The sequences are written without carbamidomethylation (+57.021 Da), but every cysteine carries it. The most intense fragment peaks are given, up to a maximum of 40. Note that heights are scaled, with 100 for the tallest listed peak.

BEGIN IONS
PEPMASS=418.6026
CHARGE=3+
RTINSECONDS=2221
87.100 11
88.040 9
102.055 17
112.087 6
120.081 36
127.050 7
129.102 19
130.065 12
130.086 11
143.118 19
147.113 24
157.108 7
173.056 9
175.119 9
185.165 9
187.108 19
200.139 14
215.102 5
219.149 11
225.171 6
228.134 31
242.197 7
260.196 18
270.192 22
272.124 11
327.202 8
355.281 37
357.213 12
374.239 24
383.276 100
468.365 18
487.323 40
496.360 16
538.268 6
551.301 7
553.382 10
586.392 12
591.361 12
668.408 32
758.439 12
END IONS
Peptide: RLLIGDVINIK
Certainty: almost certain, 99%
Chemical formula: C57H104N16O15
Monoisotopic mass: 1252.7867 Da
Share of listed intensity explained: 76%
Bonds covered: 9 of 10
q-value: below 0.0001
Protein match: Cell wall lytic enzyme (VSAL_I1622, B6EMC4)
Observed mass: 1252.786 Da
Order not shown by the fragments: R1-L2
Marked peaks: D immonium 88.04, R-NH3 immonium 112.09, y1-H2O 129.10, y1-NH3 130.09, y1 147.11, GD internal 173.06, DV-CO internal 187.11, IN-CO internal 200.14, DV internal 215.10, IN internal 228.13, a2 242.20, y2 260.20, b2 270.19, GDV internal 272.12, VIN internal 327.20, a3 355.28, y3-NH3 357.21, y3 374.24, b3 383.28, a4 468.37, y4 487.32, b4 496.36, b5 553.38, y5 586.39, b6 668.41, y7 758.44

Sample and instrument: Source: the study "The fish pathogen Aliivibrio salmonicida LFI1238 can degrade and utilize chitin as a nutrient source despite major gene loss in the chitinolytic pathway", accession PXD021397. The specimen is from Aliivibrio salmonicida LFI1238. Sample details: strain: LFI1238; medium: minimal medium with 1% beta-chitin as sole carbon source; time: mid-exponential phase. Cleavage enzyme: trypsin. Note that the data were acquired on Q Exactive with HCD fragmentation.